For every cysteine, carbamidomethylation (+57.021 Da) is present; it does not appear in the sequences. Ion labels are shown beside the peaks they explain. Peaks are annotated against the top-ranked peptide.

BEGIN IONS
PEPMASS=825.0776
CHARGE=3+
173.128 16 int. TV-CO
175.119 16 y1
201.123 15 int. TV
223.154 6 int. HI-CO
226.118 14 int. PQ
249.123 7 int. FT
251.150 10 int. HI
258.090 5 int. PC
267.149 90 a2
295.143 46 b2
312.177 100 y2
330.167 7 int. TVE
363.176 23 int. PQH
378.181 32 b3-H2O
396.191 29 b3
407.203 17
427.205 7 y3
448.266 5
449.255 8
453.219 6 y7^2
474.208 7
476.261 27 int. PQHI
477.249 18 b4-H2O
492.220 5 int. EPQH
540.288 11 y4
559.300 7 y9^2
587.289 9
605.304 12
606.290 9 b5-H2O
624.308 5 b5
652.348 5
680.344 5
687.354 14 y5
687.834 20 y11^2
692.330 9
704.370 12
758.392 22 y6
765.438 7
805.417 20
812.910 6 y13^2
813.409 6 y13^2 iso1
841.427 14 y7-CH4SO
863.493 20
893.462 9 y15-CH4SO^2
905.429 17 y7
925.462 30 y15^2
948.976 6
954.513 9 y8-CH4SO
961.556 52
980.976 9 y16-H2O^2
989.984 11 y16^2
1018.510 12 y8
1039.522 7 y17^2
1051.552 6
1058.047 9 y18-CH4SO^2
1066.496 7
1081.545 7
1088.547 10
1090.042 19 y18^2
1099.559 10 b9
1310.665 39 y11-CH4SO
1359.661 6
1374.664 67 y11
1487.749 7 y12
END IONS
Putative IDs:
- FFTVEPQHIPCVLM(+15.99)AFLDHR (99%)
Modified residues: oxidation on M14
Error: +1.1 ppm
Explained intensity: 79%
Bonds covered: 16 of 19
Source protein: Exportin-T (XPOT, O43592)
Position in protein: 512-531
Protein's organism: Homo sapiens
Order not fixed by the main ion series: P6-Q7, P10-C11

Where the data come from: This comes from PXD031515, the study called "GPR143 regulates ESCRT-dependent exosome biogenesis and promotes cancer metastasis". Origin (species): Homo sapiens. The experiment used Q Exactive as its mass spectrometer.